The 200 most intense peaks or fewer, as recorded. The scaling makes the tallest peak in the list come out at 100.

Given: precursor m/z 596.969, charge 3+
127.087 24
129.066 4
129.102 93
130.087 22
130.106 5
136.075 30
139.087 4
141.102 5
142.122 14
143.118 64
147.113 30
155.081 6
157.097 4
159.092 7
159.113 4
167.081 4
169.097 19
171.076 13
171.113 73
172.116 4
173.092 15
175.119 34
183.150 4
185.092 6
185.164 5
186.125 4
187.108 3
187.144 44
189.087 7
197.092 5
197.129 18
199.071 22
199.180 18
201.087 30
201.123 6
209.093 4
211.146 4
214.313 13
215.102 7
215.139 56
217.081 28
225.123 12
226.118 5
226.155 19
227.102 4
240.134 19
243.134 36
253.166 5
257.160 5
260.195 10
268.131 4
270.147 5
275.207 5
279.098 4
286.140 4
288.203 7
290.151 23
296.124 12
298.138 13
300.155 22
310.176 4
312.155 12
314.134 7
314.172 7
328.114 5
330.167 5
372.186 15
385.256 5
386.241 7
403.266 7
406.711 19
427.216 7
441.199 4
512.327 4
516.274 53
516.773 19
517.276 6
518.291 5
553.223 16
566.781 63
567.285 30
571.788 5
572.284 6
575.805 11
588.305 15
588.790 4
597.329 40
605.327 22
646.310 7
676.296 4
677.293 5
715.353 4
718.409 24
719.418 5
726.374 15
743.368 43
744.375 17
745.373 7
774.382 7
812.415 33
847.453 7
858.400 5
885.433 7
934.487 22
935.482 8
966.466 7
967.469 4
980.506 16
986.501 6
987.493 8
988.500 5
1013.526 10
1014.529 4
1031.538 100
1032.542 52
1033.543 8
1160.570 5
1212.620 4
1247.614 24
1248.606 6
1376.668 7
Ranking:
1. VAELESEPSELSDQKK | 99%
Modified residues: none | Formula: C75H125N19O31 | Calculated mass: 1787.8789 Da | Matched intensity: 43% | Backbone bonds with an ion: 14 of 15 | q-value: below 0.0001
Fragment matches: 129.102: y_1-H2O, 130.087: y_1-NH3, 130.106: y_1-H2O isotope, 143.118: a_2, 147.113: y_1, 171.113: b_2, 172.116: b_2 isotope, 275.207: y_2, 296.124: int. SEP-H2O, 300.155: b_3, 312.155: int. LES-H2O, 314.134: int. SEP, 314.172: int. AEL, 330.167: int. LES, 372.186: int. DQK, 385.256: y_3-H2O, 386.241: y_3-NH3, 403.266: y_3, 427.216: int. PSEL, 516.274: y_9++, 516.773: y_9++ isotope, 517.276: y_9++ 2nd isotope, 518.291: y_4, 571.788: y_10-H2O++, 572.284: y_10-NH3++, 588.305: y_5-NH3, 605.327: y_5, 718.409: y_6, 719.418: y_6 isotope, 847.453: y_7, 934.487: y_8, 1013.526: y_9-H2O, 1014.529: y_9-H2O isotope, 1031.538: y_9, 1032.542: y_9 isotope, 1033.543: y_9 2nd isotope, 1160.570: y_10, 1247.614: y_11, 1376.668: y_12

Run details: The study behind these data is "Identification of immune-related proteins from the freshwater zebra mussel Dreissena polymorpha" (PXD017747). The biological source of the sample is Dreissena polymorpha. For digestion, trypsin was used. The spectra were recorded on Q Exactive HF.